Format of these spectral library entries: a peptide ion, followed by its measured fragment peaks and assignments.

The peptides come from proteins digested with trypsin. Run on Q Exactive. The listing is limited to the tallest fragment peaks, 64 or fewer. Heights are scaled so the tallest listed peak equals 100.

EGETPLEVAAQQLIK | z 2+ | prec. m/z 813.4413
mz 159.077 intensity 15 ann a_2
mz 159.091 intensity 15
mz 169.061 intensity 12 ann b_2-H2O
mz 175.119 intensity 11
mz 183.149 intensity 39 ann internal PL-CO
mz 185.092 intensity 36
mz 187.072 intensity 12 ann b_2
mz 211.144 intensity 40 ann internal PL
mz 213.087 intensity 17 ann internal ET-H2O
mz 230.113 intensity 8
mz 231.097 intensity 15 ann internal ET
mz 242.150 intensity 10 ann internal QL
mz 243.133 intensity 10 ann internal LE
mz 260.198 intensity 17 ann y_2
mz 262.119 intensity 16
mz 270.107 intensity 16
mz 284.125 intensity 9
mz 298.103 intensity 35 ann b_3-H2O
mz 316.114 intensity 33 ann b_3
mz 340.186 intensity 53 ann internal PLE
mz 353.145 intensity 11
mz 363.129 intensity 10
mz 381.140 intensity 13
mz 399.150 intensity 19 ann b_4-H2O
mz 399.199 intensity 10 ann internal AAQQ
mz 439.252 intensity 15 ann internal PLEV
mz 512.291 intensity 11
mz 605.357 intensity 11 ann y_11^2
mz 629.395 intensity 11 ann y_5
mz 700.434 intensity 30 ann y_6
mz 771.478 intensity 70 ann y_7
mz 837.445 intensity 15
mz 870.542 intensity 52 ann y_8
mz 999.578 intensity 49 ann y_9
mz 1000.594 intensity 17
mz 1033.550 intensity 16
mz 1047.582 intensity 13
mz 1113.671 intensity 18
mz 1209.714 intensity 100 ann y_11
mz 1474.777 intensity 13
Reliability: secure, 99%

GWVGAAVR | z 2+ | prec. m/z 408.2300
mz 157.097 intensity 2 ann internal VG
mz 158.093 intensity 8 ann y_1-NH3
mz 159.076 intensity 6
mz 159.092 intensity 10 ann imm W
mz 170.060 intensity 2
mz 171.092 intensity 2
mz 171.113 intensity 6 ann internal AV
mz 171.150 intensity 2
mz 173.129 intensity 6
mz 175.119 intensity 32 ann y_1
mz 183.113 intensity 2
mz 185.166 intensity 3
mz 187.071 intensity 2
mz 187.087 intensity 29
mz 187.108 intensity 18
mz 197.129 intensity 3
mz 199.087 intensity 6
mz 199.180 intensity 11
mz 200.104 intensity 3 ann internal GAA
mz 200.139 intensity 2
mz 201.105 intensity 7
mz 201.124 intensity 11
mz 213.160 intensity 2
mz 215.103 intensity 3
mz 215.140 intensity 3
mz 216.113 intensity 48 ann a_2
mz 227.176 intensity 2
mz 228.135 intensity 3 ann internal VGA
mz 229.120 intensity 6
mz 242.152 intensity 2 ann internal AAV
mz 244.109 intensity 66 ann b_2
mz 244.135 intensity 2
mz 246.156 intensity 2
mz 255.145 intensity 2
mz 257.161 intensity 9 ann y_2-NH3
mz 258.145 intensity 2
mz 260.198 intensity 4
mz 271.178 intensity 6
mz 288.203 intensity 2
mz 299.171 intensity 8 ann internal VGAA
mz 326.172 intensity 2
mz 328.198 intensity 2 ann y_3-NH3
mz 345.226 intensity 6 ann y_3
mz 361.202 intensity 2
mz 404.225 intensity 2
mz 412.234 intensity 2
mz 416.262 intensity 11 ann y_4
mz 456.254 intensity 2 ann y_5-NH3
mz 459.272 intensity 2
mz 473.285 intensity 100 ann y_5
mz 501.283 intensity 6
mz 517.274 intensity 3
mz 523.265 intensity 3
mz 525.319 intensity 6
mz 554.258 intensity 5
mz 572.353 intensity 67 ann y_6
mz 586.369 intensity 9
mz 588.307 intensity 5
mz 589.329 intensity 9
mz 602.334 intensity 3
mz 617.364 intensity 3
mz 630.363 intensity 3
mz 702.414 intensity 6
mz 715.411 intensity 2
Reliability: secure, 98%